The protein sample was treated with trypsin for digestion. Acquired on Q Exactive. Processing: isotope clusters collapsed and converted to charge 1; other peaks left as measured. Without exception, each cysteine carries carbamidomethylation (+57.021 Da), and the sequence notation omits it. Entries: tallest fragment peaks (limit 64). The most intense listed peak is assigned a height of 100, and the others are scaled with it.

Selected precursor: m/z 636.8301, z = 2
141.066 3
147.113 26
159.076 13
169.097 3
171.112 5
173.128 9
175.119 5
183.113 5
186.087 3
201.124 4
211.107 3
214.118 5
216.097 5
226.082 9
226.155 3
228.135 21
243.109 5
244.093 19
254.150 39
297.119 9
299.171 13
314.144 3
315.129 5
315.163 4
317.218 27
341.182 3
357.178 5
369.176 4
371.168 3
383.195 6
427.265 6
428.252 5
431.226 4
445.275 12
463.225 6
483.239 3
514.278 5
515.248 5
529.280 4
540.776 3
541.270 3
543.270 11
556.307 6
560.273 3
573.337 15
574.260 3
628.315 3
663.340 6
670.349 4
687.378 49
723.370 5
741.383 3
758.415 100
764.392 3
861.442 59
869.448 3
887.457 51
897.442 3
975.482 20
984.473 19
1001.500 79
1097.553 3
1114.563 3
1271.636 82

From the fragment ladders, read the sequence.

Precursor: m/z 636.8301; charge: 2+; neutral mass: 1271.646 Da.

Here is the y series, read from the C-terminus and starting from water plus a proton (19.018):
y1 147.113: +128.095 = K
y3 317.218: +170.105 = a gap, perhaps A + V, or G + L/I
y4 445.275: +128.057 = Q
y5 573.337: +128.062 = Q
y6 687.378: +114.041 = N
y7 758.415: +71.037 = A
y8 887.457: +129.042 = E
y9 1001.500: +114.043 = N
Subtracting the last y ion from MH+: 271.15 = a gap of unknown composition

Starting from a proton (1.007), the b series reads from the N-terminus:
b2 159.076: +158.069 = a gap, perhaps A + S, or G + T
b 515.248: +356.172 = a gap of unknown composition

From b 159.076, y 1001.500 and the neutral mass: 113.08 = L/I

What the steps support is [158.069]LNEANQQ[170.105]K; they leave the rest open. Mass does not tell L from I, so L stands for either.

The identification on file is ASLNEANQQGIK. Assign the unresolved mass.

AS accounts for the 158.069 gap (calc. 158.069).
GI accounts for the 170.105 gap (calc. 170.106).
Its calculated mass is 1271.647 Da, and the precursor gives 1271.646.

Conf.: very high
Fragment ions: 141.07 -> b2-H2O, 147.11 -> y1, 159.08 -> b2, 171.11 -> int(GI), 173.13 -> int(SL-CO), 183.11 -> int(SL-H2O), 186.09 -> int(AN), 201.12 -> int(SL), 216.10 -> int(NE-CO), 226.08 -> int(NE-H2O), 228.14 -> int(LN), 243.11 -> int(NQ), 244.09 -> int(NE), 254.15 -> b3-H2O, 297.12 -> int(NEA-H2O), 299.17 -> int(QGI), 314.14 -> int(ANQ), 315.13 -> int(NEA), 317.22 -> y3, 357.18 -> int(LNE), 369.18 -> b4-NH3, 371.17 -> int(NQQ), 427.27 -> y4-H2O, 428.25 -> y4-NH3, 445.28 -> y4, 515.25 -> b5, 556.31 -> y5-NH3, 573.34 -> y5, 628.32 -> precursor-NH3 2+, 670.35 -> y6-NH3, 687.38 -> y6, 741.38 -> y7-NH3, 758.42 -> y7, 869.45 -> y8-H2O, 887.46 -> y8, 984.47 -> y9-NH3, 1001.50 -> y9, 1097.55 -> y10-NH3